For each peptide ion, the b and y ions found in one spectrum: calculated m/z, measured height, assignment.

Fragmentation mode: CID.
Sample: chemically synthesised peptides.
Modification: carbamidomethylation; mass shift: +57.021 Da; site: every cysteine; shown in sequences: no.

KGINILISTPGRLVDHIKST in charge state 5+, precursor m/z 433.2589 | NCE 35
150.108	1	b3(2+)
168.100	1	y3(2+)
186.124	1	b2
207.098	1	y2
207.129	1	b4(2+)
234.126	1	y6(3+)
263.671	2	b5(2+)
267.148	1	y7(3+)
293.171	1	y5(2+)
299.208	1	b3
320.213	48	b6(2+)
335.193	1	y3
376.755	7	b7(2+)
400.219	1	y7(2+)
408.235	8	y11(3+)
413.251	10	b4
417.591	2	b12(3+)
420.271	4	b8(2+)
441.917	6	y12(3+)
448.277	1	y4
455.286	1	b13(3+)
456.761	1	y8(2+)
488.308	1	b14(3+)
519.321	1	b10(2+)
526.335	100	b5
526.651	100	b15(3+)
534.812	1	y9(2+)
546.318	24	y15(3+)
563.322	1	y10(2+)
572.337	1	b16(3+)
584.012	2	y16(3+)
585.336	1	y5
611.849	9	y11(2+)
622.027	3	y17(3+)
639.419	16	b6
659.721	1	y18(3+)
662.373	5	y12(2+)
678.728	11	y19(3+)
682.425	1	b13(2+)
700.362	1	y6
705.889	3	y13(2+)
752.503	1	b7
762.431	1	y14(2+)
789.472	1	b15(2+)
799.431	1	y7
839.535	1	b8
858.002	1	b16(2+)
912.515	1	y8
940.583	1	b9

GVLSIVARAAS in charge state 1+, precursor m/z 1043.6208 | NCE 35
357.213	1	b4
404.225	3	y4
470.297	3	b5
475.262	3	y5
569.366	5	b6
574.331	4	y6
640.403	7	b7
687.415	4	y7
774.447	10	y8
796.504	63	b8
867.541	29	b9
887.531	5	y9
938.578	100	b10
986.599	4	y10

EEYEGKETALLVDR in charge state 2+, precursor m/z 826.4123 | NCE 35
259.092	2	b2
290.146	5	y2
389.214	16	y3
394.237	1	y7(2+)
422.156	2	b3
433.182	1	b7(2+)
458.759	1	y8(2+)
483.706	1	b8(2+)
502.298	32	y4
522.806	5	y9(2+)
551.317	34	y10(2+)
608.220	5	b5
615.382	33	y5
632.309	1	b11(2+)
681.843	1	b12(2+)
686.420	27	y6
697.370	100	y12(2+)
736.315	6	b6
739.357	1	b13(2+)
761.891	38	y13(2+)
787.467	65	y7
865.357	9	b7
916.510	100	y8
966.405	5	b8
1037.442	6	b9
1044.605	22	y9
1101.626	76	y10
1150.526	8	b10
1230.669	19	y11
1263.610	5	b11
1362.679	7	b12
1393.732	5	y12
1477.706	19	b13
1522.775	1	y13

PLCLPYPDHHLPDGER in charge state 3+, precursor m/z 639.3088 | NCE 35
211.144	6	b2
287.135	1	y5(2+)
304.162	1	y2
361.183	12	y3
371.175	21	b3
412.206	6	y7(2+)
476.210	1	y4
480.736	35	y8(2+)
484.259	17	b4
538.249	3	y9(2+)
547.260	5	b9(2+)
573.263	26	y5
581.312	2	b5
586.776	11	y10(2+)
615.790	6	b10(2+)
668.307	3	y11(2+)
672.332	20	b11(2+)
686.347	9	y6
716.834	100	y12(2+)
744.375	5	b6
773.376	28	y13(2+)
778.372	10	b13(2+)
806.882	1	b14(2+)
823.406	4	y7
853.391	85	y14(2+)
871.404	6	b15(2+)
909.933	9	y15(2+)
956.455	12	b8
960.465	4	y8
1075.492	1	y9
1093.514	3	b9
1172.544	1	y10
1230.572	1	b10
1335.608	1	y11
1432.660	1	y12
1612.758	1	b14

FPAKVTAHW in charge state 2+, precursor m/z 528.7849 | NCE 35
205.097	25	y1
245.128	18	b2
272.168	1	b5(2+)
307.158	1	y5(2+)
316.166	11	b3
342.156	16	y2
358.211	1	b7(2+)
371.206	4	y6(2+)
406.724	8	y7(2+)
413.193	40	y3
426.740	89	b8(2+)
444.261	10	b4
455.251	100	y8(2+)
514.241	19	y4
543.329	5	b5
613.309	27	y5
644.377	5	b6
715.414	14	b7
741.404	19	y6
812.441	31	y7
852.473	38	b8
909.494	5	y8

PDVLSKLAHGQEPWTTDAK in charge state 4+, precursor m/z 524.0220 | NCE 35
147.113	1	y1
167.092	1	y3(2+)
213.087	5	b2
218.150	21	y2
268.140	4	y5(2+)
312.155	6	b3
320.687	2	b6(2+)
321.187	1	b9(3+)
333.177	6	y3
340.194	1	b10(3+)
361.179	3	y6(2+)
377.229	7	b7(2+)
409.706	53	y7(2+)
412.747	4	b8(2+)
423.867	4	y11(3+)
425.239	8	b4
425.895	31	b12(3+)
434.225	26	y4
447.546	3	y12(3+)
458.245	72	b13(3+)
474.227	9	y8(2+)
481.277	18	b9(2+)
485.241	11	y13(3+)
512.271	46	b5
520.272	1	b14(3+)
527.939	1	y14(3+)
535.272	62	y5
538.256	4	y9(2+)
566.767	5	y10(2+)
573.817	23	b11(2+)
587.637	11	b16(3+)
594.644	9	y16(3+)
625.979	34	b17(3+)
627.667	17	y17(3+)
635.297	7	y11(2+)
638.338	100	b12(2+)
640.366	41	b6
649.658	91	b18(3+)
670.815	6	y12(2+)
686.865	34	b13(2+)
721.352	18	y6
727.357	4	y13(2+)
753.451	1	b7
779.904	17	b14(2+)
791.405	2	y14(2+)
818.404	15	y7
824.488	1	b8
830.428	7	b15(2+)
834.921	2	y15(2+)
880.952	2	b16(2+)
938.465	1	b17(2+)
947.447	3	y8
961.547	3	b9

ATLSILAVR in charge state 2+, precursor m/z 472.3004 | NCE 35
173.092	11	b2
175.119	10	y1
229.658	1	y4(2+)
274.187	32	y2
286.176	4	b3
286.200	4	y5(2+)
345.224	61	y3
373.208	16	b4
386.258	30	y7(2+)
436.782	3	y8(2+)
458.309	100	y4
486.292	20	b5
571.393	33	y5
599.376	27	b6
658.425	61	y6
670.413	17	b7
769.482	9	b8
771.509	48	y7
872.556	1	y8

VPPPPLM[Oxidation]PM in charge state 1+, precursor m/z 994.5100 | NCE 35
294.181	1	b3
391.234	9	b4
394.146	5	y3
488.287	39	b5
507.231	100	y4
601.371	24	b6
604.283	2	y5
701.336	11	y6
748.406	24	b7
798.389	56	y7
845.459	28	b8
895.442	16	y8

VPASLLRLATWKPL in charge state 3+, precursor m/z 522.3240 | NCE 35
179.128	1	y3(2+)
197.128	5	b2
229.155	13	y2
268.166	2	b3
272.168	1	y4(2+)
322.692	1	y5(2+)
355.198	1	b4
357.250	2	y3
358.211	1	y6(2+)
369.237	3	b7(2+)
414.753	1	y7(2+)
425.779	2	b8(2+)
461.298	9	b9(2+)
468.282	2	b5
492.803	2	y8(2+)
511.821	1	b10(2+)
543.329	2	y4
549.345	6	y9(2+)
581.366	1	b6
604.861	2	b11(2+)
605.887	9	y10(2+)
644.377	7	y5
649.403	33	y11(2+)
668.909	8	b12(2+)
684.922	100	y12(2+)
715.414	1	y6
717.435	1	b13(2+)
733.448	61	y13(2+)
737.467	1	b7
828.498	1	y7
850.551	1	b8
921.588	2	b9
984.599	1	y8
1022.636	1	b10
1097.683	1	y9
1208.715	2	b11
1210.767	1	y10

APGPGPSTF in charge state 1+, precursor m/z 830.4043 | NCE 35
267.134	1	y2
323.171	1	b4
354.166	1	y3
380.193	5	b5
451.219	8	y4
477.246	1	b6
508.240	4	y5
564.278	5	b7
605.293	41	y6
662.314	100	y7
665.325	18	b8
759.367	20	y8